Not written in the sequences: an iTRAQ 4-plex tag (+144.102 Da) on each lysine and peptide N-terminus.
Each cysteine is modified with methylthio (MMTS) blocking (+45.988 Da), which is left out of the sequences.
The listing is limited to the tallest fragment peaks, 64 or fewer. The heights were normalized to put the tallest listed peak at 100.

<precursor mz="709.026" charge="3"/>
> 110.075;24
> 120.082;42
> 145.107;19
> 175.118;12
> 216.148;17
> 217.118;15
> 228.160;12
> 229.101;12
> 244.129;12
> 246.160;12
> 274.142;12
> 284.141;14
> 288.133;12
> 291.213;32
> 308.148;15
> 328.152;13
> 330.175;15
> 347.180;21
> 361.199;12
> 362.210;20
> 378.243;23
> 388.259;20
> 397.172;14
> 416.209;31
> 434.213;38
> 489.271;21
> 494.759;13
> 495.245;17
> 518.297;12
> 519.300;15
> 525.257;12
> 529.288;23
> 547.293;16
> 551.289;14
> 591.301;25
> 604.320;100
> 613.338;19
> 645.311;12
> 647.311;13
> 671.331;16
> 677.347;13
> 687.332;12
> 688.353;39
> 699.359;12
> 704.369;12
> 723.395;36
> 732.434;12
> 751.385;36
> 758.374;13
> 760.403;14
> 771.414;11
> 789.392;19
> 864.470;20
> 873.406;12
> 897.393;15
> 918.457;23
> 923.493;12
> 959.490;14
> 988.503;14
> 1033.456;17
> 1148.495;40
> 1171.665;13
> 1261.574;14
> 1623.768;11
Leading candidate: AMSIGFLIDDETPMVWR
Match probability: 0.99
Mods: only the fixed ones
Chemical formula: C93[13C]3H149N22[15N]O27S2
Calculated monoisotopic mass: 2124.0506 Da
Intensity explained: 50%
Bond coverage: 14 of 16
Observed mass: 2124.056 Da
Stretches of unproven order: D10-E11, M14-V15
Peak labels: {"604.320": "b5", "120.082": "imm(F)", "1148.495": "y9", "688.353": "y5", "434.213": "b3", "723.395": "a6", "751.385": "b6", "416.209": "b3-H2O", "591.301": "y4", "529.288": "b4-H2O", "347.180": "b2", "864.470": "b7", "789.392": "y6", "145.107": "whole tag", "216.148": "b1", "1033.456": "y8", "547.293": "b4", "671.331": "y5-NH3", "519.300": "a4", "1261.574": "y10", "175.118": "y1", "361.199": "y2"}

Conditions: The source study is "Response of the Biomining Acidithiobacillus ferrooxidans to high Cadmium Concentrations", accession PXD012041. Organism: Acidithiobacillus ferrooxidans ATCC 53993. Sample details: strain: ATCC 53993; material: cells; itraq mix: control (114), adapted to 100 mM CdSO4 (115), 60 min shock in 75 mM CdSO4 (116). Proteolysis: trypsin. What were the spectra measured on? TripleTOF 5600.